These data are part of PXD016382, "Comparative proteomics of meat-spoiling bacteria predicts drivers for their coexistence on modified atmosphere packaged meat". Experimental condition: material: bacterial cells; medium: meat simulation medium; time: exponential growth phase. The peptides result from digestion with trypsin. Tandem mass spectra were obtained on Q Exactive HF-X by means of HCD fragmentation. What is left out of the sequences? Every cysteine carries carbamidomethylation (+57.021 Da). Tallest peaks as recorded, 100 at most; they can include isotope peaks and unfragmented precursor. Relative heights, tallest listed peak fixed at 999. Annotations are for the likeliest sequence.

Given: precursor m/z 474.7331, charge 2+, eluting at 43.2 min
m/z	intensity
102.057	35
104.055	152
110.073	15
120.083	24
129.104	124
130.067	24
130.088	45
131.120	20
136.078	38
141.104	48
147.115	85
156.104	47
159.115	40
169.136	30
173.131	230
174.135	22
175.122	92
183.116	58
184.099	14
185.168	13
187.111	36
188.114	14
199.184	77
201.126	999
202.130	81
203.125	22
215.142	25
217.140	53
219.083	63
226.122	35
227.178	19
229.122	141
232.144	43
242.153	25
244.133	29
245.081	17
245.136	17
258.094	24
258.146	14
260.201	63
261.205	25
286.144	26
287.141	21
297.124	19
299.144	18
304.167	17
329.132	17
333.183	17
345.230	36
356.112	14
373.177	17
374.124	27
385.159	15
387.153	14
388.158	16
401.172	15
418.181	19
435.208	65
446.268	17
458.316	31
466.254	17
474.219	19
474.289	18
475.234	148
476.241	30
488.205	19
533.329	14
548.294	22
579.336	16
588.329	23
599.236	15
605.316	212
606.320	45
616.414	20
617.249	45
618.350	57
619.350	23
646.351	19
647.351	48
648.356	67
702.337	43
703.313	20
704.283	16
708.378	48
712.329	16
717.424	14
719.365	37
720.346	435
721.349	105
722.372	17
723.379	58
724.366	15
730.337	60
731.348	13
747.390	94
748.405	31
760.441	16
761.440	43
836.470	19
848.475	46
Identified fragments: 175.12 (y(1)), 304.17 (y(2)), 435.21 (y(3)), 548.29 (y(4)), 605.32 (y(5)), 720.35 (y(6)), 229.12 (b(2)), 401.17 (b(4)), 287.14 (y(2)-NH3), 418.18 (y(3)-NH3), 702.34 (y(6)-H2O), 703.31 (y(6)-NH3), 201.13 (a(2)), 373.18 (a(4)), 217.14 (internal LM-CO), 245.14 (internal LM), 286.14 (internal IDG), 102.06 (imm. E), 104.06 (imm. M), 202.13 (a(2) 13C), 606.32 (y(5) 13C), 721.35 (y(6) 13C)
Possible peptides:
* DIDGLMER (confidence 99%)
Chemical formula: C38H65N11O15S | Precursor mass error: +14.1 ppm | Explained intensity: 49% | Cleavages seen: 6 of 7 | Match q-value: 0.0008 | Precursor neutral mass: 947.452 Da